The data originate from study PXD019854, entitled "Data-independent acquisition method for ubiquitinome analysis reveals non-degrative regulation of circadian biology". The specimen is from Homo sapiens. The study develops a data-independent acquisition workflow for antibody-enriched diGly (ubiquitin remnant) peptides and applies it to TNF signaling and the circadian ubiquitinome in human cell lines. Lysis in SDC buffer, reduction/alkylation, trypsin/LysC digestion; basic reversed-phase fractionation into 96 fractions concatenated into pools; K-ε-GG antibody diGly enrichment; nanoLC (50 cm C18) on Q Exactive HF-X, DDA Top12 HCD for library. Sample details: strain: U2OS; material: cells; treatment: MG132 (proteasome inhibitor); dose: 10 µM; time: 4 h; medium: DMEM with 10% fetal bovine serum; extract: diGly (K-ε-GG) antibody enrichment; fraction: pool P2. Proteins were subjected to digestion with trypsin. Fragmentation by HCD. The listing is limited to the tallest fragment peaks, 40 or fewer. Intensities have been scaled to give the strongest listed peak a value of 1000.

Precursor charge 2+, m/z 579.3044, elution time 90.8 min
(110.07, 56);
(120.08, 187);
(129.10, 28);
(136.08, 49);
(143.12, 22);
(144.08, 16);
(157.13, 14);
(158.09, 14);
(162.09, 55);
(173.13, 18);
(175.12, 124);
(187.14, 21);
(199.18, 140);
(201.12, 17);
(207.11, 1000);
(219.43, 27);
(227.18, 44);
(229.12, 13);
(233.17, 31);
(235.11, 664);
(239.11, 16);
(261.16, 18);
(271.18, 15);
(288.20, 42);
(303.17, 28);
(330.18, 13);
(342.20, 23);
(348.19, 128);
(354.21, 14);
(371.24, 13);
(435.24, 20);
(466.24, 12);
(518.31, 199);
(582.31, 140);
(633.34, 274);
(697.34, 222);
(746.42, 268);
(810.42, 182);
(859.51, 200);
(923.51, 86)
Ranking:
* SFILDFM(ox)LR | good
* SFLLDFM(ox)LR | speculative
Modifications: oxidation on M7
Elemental formula: C54H84N12O14S
Monoisotopic mass: 1156.5951 Da
Error: -0.7 ppm
Intensity explained: 92%
Bonds covered: 7 of 8
Observed mass: 1156.594 Da
Residues the ladder does not order: S1-F2
Fragment assignments (first sequence): {"a2+": 207.11, "b2+": 235.11, "y5-CH4SO+": 633.34, "y6-CH4SO+": 746.42, "y5+": 697.34, "y7-CH4SO+": 859.51, "y4-CH4SO+": 518.31, "Imm-F": 120.08, "y6+": 810.42, "internal IL-CO": 199.18, "y4+": 582.31, "b3+": 348.19, "y1+": 175.12, "y7+": 923.51, "internal IL": 227.18, "y2+": 288.20, "internal FI-CO": 233.17, "internal ILD": 342.20, "y3+": 435.24, "internal FI": 261.16, "internal LD-CO": 201.12, "y2-NH3+": 271.18, "y1-NH3+": 158.09, "internal LD": 229.12, "b3-H2O+": 330.18, "y3-CH4SO+": 371.24}